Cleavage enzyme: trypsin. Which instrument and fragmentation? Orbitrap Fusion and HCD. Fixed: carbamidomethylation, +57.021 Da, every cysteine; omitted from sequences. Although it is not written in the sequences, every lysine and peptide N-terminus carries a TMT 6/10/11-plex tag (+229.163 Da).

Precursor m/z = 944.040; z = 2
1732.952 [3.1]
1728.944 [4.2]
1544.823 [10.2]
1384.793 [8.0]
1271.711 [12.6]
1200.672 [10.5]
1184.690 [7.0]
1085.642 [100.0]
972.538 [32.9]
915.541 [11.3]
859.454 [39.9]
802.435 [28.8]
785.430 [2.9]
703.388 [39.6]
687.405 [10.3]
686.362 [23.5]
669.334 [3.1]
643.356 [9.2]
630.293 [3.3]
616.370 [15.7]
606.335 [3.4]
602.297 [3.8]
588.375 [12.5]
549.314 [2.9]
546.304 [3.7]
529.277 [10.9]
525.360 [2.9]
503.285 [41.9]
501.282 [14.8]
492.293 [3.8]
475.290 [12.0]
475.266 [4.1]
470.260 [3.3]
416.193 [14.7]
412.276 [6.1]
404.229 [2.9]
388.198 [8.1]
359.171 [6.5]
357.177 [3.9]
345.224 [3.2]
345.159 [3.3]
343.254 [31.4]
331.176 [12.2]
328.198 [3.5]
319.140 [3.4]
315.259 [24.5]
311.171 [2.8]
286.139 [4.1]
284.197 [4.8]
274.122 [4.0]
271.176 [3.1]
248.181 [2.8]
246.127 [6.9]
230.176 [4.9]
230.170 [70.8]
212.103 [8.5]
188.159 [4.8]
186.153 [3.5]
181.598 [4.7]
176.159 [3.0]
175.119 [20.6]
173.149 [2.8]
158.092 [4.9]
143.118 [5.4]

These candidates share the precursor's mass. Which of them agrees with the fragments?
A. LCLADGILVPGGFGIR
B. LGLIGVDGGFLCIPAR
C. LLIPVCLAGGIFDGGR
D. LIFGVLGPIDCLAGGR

The answer is A, LCLADGILVPGGFGIR.

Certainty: 0.99
Interpreted peaks:
158.092 → y1-NH3
175.119 → y1
212.103 → int(PGG)
230.170 → tag ion
246.127 → int(CL-CO)
271.176 → y2-NH3
274.122 → int(CL)
284.197 → int(GIL)
286.139 → int(DGI)
311.171 → int(VPGG)
315.259 → a1
319.140 → int(GGFG)
328.198 → y3-NH3
343.254 → b1
345.159 → int(CLA)
345.224 → y3
357.177 → int(LADG)
359.171 → int(PGGF)
416.193 → int(PGGFG)
475.266 → y4-NH3
475.290 → a2
492.293 → y4
503.285 → b2
529.277 → int(PGGFGI)
549.314 → y5
588.375 → a3
606.335 → y6
616.370 → b3
686.362 → y7-NH3
687.405 → b4
703.388 → y7
785.430 → y8-NH3
802.435 → b5
859.454 → b6
915.541 → y9
972.538 → b7
1184.690 → b9
1200.672 → y12
1271.711 → y13
1384.793 → y14
1544.823 → y15